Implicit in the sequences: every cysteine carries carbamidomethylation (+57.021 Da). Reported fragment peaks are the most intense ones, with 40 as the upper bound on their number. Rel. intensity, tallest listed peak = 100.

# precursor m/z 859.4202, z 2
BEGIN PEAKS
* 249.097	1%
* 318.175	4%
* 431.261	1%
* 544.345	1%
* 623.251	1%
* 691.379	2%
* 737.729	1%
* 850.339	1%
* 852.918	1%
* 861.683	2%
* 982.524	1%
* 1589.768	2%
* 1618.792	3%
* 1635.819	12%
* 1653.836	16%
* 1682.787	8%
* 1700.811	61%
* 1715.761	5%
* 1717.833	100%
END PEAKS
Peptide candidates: {"QHSNSNM[Oxidation]VIM[Oxidation]LIGNK": "fairly high, 90%"}
Modifications: oxidation on M7 and oxidation on M10; Elemental formula: C70H120N22O24S2; Calculated monoisotopic mass: 1716.8287 Da; Error: -1.7 ppm; Bonds covered: 5 of 14; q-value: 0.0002; Protein: Ras-related protein Rab-2A (Rab2a, P53994); Neutral mass: 1716.826 Da; Stretches of unproven order: H2-I9, G13-K15
Matched peaks: 249.097 [b2-NH3] | 318.175 [y3] | 431.261 [y4] | 544.345 [y5] | 691.379 [y6] | 1589.768 [y14] | 1717.833 [precursor]

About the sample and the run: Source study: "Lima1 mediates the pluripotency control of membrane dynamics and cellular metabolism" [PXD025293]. Sample species: Mus musculus. For digestion, trypsin was used. Mass spectrometer: timsTOF Pro. Fragment m/z values are singly charged equivalents where a charge could be assigned, and as recorded otherwise.